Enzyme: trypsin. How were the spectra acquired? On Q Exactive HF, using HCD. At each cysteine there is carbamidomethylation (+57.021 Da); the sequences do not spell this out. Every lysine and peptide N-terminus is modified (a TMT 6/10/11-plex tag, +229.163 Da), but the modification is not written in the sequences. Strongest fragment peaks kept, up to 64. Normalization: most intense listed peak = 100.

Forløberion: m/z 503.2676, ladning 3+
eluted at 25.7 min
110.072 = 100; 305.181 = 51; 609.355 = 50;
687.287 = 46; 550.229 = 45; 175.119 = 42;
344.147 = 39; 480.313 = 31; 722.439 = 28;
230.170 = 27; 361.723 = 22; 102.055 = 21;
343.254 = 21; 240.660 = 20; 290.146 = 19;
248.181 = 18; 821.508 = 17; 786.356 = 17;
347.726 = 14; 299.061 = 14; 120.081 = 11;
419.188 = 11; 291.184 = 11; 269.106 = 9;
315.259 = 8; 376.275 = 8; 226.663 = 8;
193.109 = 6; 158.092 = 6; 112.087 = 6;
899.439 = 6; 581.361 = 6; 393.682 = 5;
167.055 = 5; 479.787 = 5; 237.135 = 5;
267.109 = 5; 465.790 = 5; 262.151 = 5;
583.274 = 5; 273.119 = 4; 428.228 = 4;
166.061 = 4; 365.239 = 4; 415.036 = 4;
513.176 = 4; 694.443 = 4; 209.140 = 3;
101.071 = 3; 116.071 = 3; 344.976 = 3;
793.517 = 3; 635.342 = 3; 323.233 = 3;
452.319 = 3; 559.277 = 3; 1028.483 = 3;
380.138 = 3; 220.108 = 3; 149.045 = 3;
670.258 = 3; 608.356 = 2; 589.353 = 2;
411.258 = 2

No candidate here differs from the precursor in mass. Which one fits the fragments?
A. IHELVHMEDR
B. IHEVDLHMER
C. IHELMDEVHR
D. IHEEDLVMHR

Answer: A
Tally of matched b and y ions: 21 for A, 9 for B, 13 for C and 9 for D.

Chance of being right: 0.99
Labelled peaks: 102.055: imm(E), 110.072: imm(H), 112.087: imm(R-NH3), 158.092: y1-NH3, 175.119: y1, 209.140: internal-VH-CO, 230.170: cleaved tag, 237.135: internal-VH, 240.660: b2++, 267.109: internal-HE, 269.106: internal-HM, 273.119: y2-NH3, 290.146: y2, 305.181: b3++, 315.259: a1, 343.254: b1, 344.147: y5++, 361.723: b4++, 393.682: y6++, 411.258: b5++, 419.188: y3, 452.319: a2, 479.787: b6++, 480.313: b2, 513.176: internal-HMED, 550.229: y4, 581.361: a3, 583.274: y9++, 609.355: b3, 670.258: y5-NH3, 687.287: y5, 694.443: a4, 722.439: b4, 786.356: y6, 793.517: a5, 821.508: b5, 899.439: y7, 1028.483: y8